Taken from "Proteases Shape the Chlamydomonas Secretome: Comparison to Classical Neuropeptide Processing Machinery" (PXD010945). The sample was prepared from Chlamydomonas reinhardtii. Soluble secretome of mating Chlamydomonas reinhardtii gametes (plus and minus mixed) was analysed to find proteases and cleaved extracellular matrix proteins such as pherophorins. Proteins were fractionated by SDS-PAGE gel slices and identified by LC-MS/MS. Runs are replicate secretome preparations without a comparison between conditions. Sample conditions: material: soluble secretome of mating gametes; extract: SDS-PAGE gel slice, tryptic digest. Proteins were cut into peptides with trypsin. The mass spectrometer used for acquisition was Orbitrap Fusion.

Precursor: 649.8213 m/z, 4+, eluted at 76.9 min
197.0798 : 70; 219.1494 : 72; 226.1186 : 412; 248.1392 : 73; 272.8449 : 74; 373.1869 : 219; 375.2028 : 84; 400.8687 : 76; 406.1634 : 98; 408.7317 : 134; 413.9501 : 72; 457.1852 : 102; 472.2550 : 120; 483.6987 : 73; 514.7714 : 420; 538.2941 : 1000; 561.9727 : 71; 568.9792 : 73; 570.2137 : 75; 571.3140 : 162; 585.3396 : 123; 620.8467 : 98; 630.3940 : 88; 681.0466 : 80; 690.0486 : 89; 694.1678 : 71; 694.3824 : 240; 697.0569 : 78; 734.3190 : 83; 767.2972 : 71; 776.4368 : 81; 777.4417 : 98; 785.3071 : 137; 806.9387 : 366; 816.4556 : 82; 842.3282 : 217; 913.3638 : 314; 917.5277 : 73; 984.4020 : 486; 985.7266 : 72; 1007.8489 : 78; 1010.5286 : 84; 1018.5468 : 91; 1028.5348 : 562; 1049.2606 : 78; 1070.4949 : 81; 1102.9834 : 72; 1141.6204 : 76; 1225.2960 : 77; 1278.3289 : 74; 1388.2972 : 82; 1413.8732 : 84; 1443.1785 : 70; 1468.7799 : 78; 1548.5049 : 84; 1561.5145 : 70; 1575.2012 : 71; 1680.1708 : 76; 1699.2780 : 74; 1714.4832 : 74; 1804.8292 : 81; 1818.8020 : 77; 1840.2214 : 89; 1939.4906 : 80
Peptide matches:
- SESHESGAGAAPQFVIPDADKEVVR 90%
Calculated mass: 2595.2565 Da | Precursor error: -0.2 ppm | Explained intensity: 66% | Backbone bonds with an ion: 11 of 24 | From protein: Importin N-terminal domain-containing protein (CHLRE_13g562450v5, A0A2K3CZ13) | Location: 73-97 | Observed mass: 2595.256 Da | Order taken from the database: S1-E5, S6-A8, P12-Q13, P17-D18, A19-D20, K21-R25
Marked peaks: 226.12 is PQ internal; 373.19 is PQF internal; 375.20 is QFV internal; 408.73 is y7(2+); 457.19 is b10(2+); 472.26 is PQFV internal; 483.70 is b11-H2O(2+); 514.77 is y9(2+); 538.29 is y14(3+); 561.97 is y15(3+); 570.21 is b5; 571.31 is y10(2+); 585.34 is PQFVI internal; 620.85 is y11(2+); 630.39 is y5; 694.38 is y12(2+); 767.30 is b8-H2O; 785.31 is b8; 806.94 is y14(2+); 816.46 is y7; 842.33 is b9; 913.36 is b10; 984.40 is b11; 1010.53 is y9-H2O; 1028.53 is y9; 1141.62 is y10